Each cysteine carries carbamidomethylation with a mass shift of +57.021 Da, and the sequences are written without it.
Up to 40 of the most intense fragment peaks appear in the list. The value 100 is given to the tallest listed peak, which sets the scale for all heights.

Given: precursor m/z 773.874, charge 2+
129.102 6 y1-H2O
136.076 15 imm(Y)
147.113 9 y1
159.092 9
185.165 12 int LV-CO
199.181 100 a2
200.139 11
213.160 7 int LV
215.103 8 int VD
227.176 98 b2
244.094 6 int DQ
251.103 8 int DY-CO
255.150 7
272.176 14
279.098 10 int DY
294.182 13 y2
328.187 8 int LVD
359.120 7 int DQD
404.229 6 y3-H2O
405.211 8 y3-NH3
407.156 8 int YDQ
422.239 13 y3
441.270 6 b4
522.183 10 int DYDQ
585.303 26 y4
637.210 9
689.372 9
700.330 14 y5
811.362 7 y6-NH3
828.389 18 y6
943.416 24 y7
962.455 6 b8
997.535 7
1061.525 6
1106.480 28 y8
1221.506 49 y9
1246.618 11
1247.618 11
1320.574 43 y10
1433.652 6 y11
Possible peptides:
#1 ILVDYDQDYQFK: secure, 99%
Mods: none | Molecular formula: C72H103N15O23 | Theoretical neutral mass: 1545.7351 Da | Explained intensity: 86% | Bond coverage: 11 of 11 | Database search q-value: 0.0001 | Source protein: Chaperone protein ClpB (clpB, A0A857DIZ3) | Organism: Dehalobacter restrictus | Neutral mass: 1545.733 Da

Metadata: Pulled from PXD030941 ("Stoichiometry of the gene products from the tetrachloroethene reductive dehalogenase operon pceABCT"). Sample: Dehalobacter restrictus. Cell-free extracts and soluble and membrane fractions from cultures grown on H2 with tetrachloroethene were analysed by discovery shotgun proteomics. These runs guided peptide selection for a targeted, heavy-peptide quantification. The digesting enzyme was trypsin. The peptide ions were fragmented by HCD; the mass spectrometer was Orbitrap Exploris 480.